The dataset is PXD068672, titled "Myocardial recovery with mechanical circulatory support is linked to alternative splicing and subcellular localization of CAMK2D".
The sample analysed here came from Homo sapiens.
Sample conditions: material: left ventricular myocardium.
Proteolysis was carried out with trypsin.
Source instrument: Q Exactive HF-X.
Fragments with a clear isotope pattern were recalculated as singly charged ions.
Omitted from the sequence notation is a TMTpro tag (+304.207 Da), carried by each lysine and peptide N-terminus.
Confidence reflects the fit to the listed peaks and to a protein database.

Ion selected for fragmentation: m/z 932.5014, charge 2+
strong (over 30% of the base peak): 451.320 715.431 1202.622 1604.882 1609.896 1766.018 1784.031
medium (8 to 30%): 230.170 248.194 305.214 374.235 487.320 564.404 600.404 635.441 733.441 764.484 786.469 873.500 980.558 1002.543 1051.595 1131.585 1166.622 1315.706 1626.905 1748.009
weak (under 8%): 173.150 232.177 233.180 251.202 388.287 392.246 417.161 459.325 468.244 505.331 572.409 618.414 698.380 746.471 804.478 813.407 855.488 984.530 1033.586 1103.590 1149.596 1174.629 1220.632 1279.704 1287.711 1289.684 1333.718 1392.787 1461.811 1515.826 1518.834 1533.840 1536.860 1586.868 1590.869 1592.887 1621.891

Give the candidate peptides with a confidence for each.
S[Phospho]LLDASEEAIK - confident, 99%

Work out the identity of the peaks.
451.32 is y1; 564.40 is y2; 635.44 is y3; 764.48 is y4; 980.56 is y6; 1051.60 is y7; 1166.62 is y8; 1279.70 is y9; 1392.79 is y10; 698.38 is b3; 813.41 is b4; 618.41 is y3-NH3; 746.47 is y4-H2O; 1033.59 is y7-H2O; 1149.60 is y8-NH3; 487.32 is b2-H3PO4; 600.40 is b3-H3PO4; 715.43 is b4-H3PO4; 786.47 is b5-H3PO4; 873.50 is b6-H3PO4; 1002.54 is b7-H3PO4; 1131.59 is b8-H3PO4; 1202.62 is b9-H3PO4; 1315.71 is b10-H3PO4; 417.16 is int(ASEE); 305.21 is intact tag

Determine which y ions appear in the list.
y1, y2, y3, y4, y6, y7, y8, y9 and y10.

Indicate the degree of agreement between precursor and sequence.
Referenced to the computed m/z of 932.5017, the error is -0.3 ppm.

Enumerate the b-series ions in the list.
b3 and b4.